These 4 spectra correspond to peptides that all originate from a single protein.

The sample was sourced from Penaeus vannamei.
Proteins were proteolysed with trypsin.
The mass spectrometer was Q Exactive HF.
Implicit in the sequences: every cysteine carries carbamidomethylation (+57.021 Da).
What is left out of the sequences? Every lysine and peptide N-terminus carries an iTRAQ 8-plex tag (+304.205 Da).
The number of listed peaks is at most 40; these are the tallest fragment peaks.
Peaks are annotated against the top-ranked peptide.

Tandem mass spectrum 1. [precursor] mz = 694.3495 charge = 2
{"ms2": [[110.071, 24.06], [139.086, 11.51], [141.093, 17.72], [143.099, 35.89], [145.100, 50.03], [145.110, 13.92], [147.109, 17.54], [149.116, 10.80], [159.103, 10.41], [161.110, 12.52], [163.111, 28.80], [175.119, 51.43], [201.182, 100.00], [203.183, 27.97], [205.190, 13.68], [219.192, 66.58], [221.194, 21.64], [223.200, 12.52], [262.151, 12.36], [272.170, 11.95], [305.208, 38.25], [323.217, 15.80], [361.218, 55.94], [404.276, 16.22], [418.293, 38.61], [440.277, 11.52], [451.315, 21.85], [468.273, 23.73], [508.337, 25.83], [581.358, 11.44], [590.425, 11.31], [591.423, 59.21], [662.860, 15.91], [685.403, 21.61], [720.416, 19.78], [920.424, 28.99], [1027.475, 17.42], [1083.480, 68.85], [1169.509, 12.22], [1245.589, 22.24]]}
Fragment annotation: 175.12 (y1 +R); 262.15 (y2 +S); 361.22 (y3 +V); 920.42 (y8); 468.27 (b1 +Y); 1027.48 (b6); 440.28 (a1)
Peptide call: YGCNIDVSR
Reliability: high, 99%

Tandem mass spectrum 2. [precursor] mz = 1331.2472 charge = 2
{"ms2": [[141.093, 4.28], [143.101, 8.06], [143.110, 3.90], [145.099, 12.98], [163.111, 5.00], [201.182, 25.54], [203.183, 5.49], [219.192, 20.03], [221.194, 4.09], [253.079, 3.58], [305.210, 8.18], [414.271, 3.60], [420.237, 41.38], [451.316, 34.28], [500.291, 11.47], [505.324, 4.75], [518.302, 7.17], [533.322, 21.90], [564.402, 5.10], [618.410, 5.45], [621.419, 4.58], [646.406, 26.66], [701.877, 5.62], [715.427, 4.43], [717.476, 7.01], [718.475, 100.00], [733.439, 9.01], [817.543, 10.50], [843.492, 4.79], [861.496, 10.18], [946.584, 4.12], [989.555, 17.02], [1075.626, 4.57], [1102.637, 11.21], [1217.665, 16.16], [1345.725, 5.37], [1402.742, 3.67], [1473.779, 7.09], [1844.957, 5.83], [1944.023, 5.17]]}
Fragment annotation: 451.32 (y1 +K); 564.40 (y2 +L); 621.42 (y3 +G); 718.48 (y4 +P); 817.54 (y5 +V); 946.58 (y6 +E); 1075.63 (y7 +E); 420.24 (b1 +D); 533.32 (b2 +L); 646.41 (b3 +L); 733.44 (b4 +S); 861.50 (b5 +Q); 989.56 (b6 +Q); 1102.64 (b7 +I); 1217.67 (b8 +D); 1345.73 (b9 +Q); 1402.74 (b10 +G); 1473.78 (b11 +A); 1844.96 (b14 +LEE); 1944.02 (b15 +V); 715.43 (b4-H2O); 843.49 (b5-H2O); 505.32 (a2); 618.41 (a3); 305.21 (whole tag)
Peptide call: DLLSQQIDQGALEEVPGLK
Reliability: high, 99%

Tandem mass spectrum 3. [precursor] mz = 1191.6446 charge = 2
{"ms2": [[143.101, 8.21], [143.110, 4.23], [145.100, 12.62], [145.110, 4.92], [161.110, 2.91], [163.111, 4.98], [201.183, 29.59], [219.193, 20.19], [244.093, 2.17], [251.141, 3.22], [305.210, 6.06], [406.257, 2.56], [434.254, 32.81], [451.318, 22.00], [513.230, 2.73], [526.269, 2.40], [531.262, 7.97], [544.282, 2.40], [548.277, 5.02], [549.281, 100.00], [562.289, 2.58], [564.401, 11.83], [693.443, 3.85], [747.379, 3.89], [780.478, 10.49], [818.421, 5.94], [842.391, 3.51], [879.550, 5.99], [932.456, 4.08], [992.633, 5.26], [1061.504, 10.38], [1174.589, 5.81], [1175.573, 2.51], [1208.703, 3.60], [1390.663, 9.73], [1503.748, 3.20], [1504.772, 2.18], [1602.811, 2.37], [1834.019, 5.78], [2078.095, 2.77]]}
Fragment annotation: 451.32 (y1 +K); 564.40 (y2 +L); 693.44 (y3 +E); 780.48 (y4 +S); 879.55 (y5 +V); 992.63 (y6 +I); 1208.70 (y8 +TD); 1834.02 (y14); 434.25 (b1 +E); 549.28 (b2 +D); 747.38 (b4 +PT); 818.42 (b5 +A); 932.46 (b6 +N); 1061.50 (b7 +E); 1174.59 (b8 +I); 1390.66 (b10 +TD); 1503.75 (b11 +I); 1602.81 (b12 +V); 406.26 (a1); 244.09 (internal NE); 513.23 (internal PTANE); 305.21 (whole tag)
Peptide call: EDPTANEITDIVSELK
Reliability: high, 99%

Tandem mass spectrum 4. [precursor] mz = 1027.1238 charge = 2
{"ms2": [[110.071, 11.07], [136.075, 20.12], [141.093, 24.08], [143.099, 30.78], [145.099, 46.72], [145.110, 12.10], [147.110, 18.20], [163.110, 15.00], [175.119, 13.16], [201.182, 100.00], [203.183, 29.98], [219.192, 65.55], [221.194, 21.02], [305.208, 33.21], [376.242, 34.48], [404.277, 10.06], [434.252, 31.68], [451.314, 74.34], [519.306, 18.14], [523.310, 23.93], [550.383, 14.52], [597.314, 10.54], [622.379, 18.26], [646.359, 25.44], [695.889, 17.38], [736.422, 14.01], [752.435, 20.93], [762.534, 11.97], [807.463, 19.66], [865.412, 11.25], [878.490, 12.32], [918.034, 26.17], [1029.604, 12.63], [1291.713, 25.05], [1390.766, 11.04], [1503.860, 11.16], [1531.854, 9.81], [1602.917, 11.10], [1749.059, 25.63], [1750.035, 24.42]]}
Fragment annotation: 451.31 (y1 +K); 550.38 (y2 +V); 762.53 (y4 +VL); 434.25 (b1 +E); 597.31 (b2 +Y); 1029.60 (b3 +K); 1291.71 (b5 +FD); 646.36 (b5++); 1390.77 (b6 +V); 695.89 (b6++); 1503.86 (b7 +L); 752.44 (b7++); 1602.92 (b8 +V); 136.08 (immonium Y); 305.21 (whole tag)
Peptide call: EYKFDVLVK
Reliability: high, 99%

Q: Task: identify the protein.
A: Caspase 4 (C7M84_020513, A0A423SBU4).

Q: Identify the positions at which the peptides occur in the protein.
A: DLLSQQIDQGALEEVPGLK (195-213), EYKFDVLVK (302-310), EDPTANEITDIVSELK (311-326), YGCNIDVSR (420-428).

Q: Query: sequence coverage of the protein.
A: The peptides include 53 of the 516 residues of the protein (10%).